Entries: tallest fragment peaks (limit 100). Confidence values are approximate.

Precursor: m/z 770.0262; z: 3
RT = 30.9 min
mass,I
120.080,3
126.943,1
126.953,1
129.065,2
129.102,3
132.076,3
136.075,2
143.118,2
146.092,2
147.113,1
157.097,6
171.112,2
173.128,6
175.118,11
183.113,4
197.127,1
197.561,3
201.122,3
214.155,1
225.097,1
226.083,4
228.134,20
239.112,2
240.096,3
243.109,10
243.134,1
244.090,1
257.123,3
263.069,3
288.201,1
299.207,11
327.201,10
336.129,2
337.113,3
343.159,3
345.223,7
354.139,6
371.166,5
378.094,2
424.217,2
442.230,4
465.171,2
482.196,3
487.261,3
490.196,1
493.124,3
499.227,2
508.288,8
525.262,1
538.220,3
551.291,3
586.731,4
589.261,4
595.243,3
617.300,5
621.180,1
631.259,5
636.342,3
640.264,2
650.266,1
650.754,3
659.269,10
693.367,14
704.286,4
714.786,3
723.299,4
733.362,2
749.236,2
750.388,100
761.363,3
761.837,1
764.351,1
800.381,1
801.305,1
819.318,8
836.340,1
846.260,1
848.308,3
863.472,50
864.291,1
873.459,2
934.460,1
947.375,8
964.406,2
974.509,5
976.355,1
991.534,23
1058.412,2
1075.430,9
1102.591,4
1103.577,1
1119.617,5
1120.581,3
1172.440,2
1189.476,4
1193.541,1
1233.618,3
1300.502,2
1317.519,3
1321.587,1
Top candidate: VGAVDM(ox)DDQQNQQIGGQYGIR (confidence 80%); else VGAVDM(ox)DDQQNQQLGGQYGIR (confidence 15%)
Precursor neutral mass: 2307.057 Da
Fragment annotation, assuming the first:
m/z 750.388: y7+
m/z 863.472: y8+
m/z 991.534: y9+
m/z 228.134: b3+
m/z 693.367: y6+
m/z 299.207: a4+
m/z 175.118: y1+
m/z 327.201: b4+
m/z 243.109: internal QN
m/z 1075.430: b10+
m/z 947.375: b9+
m/z 819.318: b8+
m/z 508.288: y4+
m/z 345.223: y3+
m/z 157.097: b2+
m/z 974.509: y9-NH3+
m/z 371.166: internal QQN
m/z 442.230: b5+
m/z 1189.476: b11+
m/z 589.261: b6+
m/z 704.286: b7+
m/z 257.123: internal QQ
m/z 493.124: internal DM(ox)DD
m/z 343.159: internal GAVD
m/z 636.342: y5+
m/z 1317.519: b12+
m/z 263.069: internal DM(ox)
m/z 129.102: a2+
m/z 1233.618: y11+
m/z 1058.412: b10-NH3+
m/z 733.362: y7-NH3+
m/z 1172.440: b11-NH3+
m/z 129.065: internal GA
m/z 136.075: immonium Y
m/z 1300.502: b12-NH3+
m/z 424.217: b5-H2O+
m/z 143.118: internal AV-CO
m/z 378.094: internal DM(ox)D
m/z 171.112: internal AV
m/z 499.227: internal QQNQ
m/z 764.351: parent-NH3+++
m/z 801.305: b8-H2O+
m/z 525.262: b6-CH4SO+
m/z 288.201: y2+
m/z 244.090: internal DQ

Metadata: organism=Stylophora pistillata. The sample: material: whole body tissue; treatment: seawater pCO2 ~940 ppm; time: 62 days; medium: seawater at 28 C; method: Q Exactive HF, label-free. Protease: trypsin. Frag. method: HCD.